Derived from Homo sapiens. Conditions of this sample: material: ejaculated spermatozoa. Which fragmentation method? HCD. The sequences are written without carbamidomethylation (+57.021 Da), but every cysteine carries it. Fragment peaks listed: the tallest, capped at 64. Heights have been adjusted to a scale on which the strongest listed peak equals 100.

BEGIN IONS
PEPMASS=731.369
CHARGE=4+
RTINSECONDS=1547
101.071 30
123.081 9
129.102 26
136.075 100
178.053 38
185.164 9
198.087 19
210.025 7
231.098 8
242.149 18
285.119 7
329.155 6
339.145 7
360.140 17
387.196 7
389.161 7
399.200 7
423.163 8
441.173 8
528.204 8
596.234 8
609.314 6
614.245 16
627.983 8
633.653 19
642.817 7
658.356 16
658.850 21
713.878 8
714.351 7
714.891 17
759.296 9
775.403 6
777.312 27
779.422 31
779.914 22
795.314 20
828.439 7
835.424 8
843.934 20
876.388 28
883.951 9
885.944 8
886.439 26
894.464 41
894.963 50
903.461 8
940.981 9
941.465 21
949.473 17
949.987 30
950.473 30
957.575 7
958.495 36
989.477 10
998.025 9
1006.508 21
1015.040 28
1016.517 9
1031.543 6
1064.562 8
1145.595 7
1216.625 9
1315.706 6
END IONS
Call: QGGSQSSYVLQTEELVANKQQRETKN (99%)
Modifications: none | Molecular formula: C121H200N38O46 | Backbone bonds with an ion: 13 of 25 | Protein: Semenogelin-1 (SEMG1, P04279) | Protein positions: 187-212 | Organism: Homo sapiens
Assigned peaks: a1 (101.071) | Y immonium (136.075) | int(TE) (231.098) | int(LQ) (242.149) | int(TEE) (360.140) | int(RET) (387.196) | b5-NH3 (441.173) | b6-NH3 (528.204) | b7-H2O (614.245) | y11^2 (658.356) | y12^2 (714.891) | y6 (775.403) | b8-H2O (777.312) | y13^2 (779.422) | b8 (795.314) | y14-NH3^2 (835.424) | y14^2 (843.934) | b9-H2O (876.388) | y15-NH3^2 (885.944) | y7-NH3 (886.439) | y15^2 (894.464) | y15^2 M+1 (894.963) | y7 (903.461) | y16-H2O^2 (949.473) | y16-NH3^2 (949.987) | y16^2 (958.495) | b10-H2O (989.477) | y17-NH3^2 (1006.508) | y17^2 (1015.040) | y8 (1031.543) | y18^2 (1064.562) | y9 (1145.595) | y10 (1216.625) | y11 (1315.706)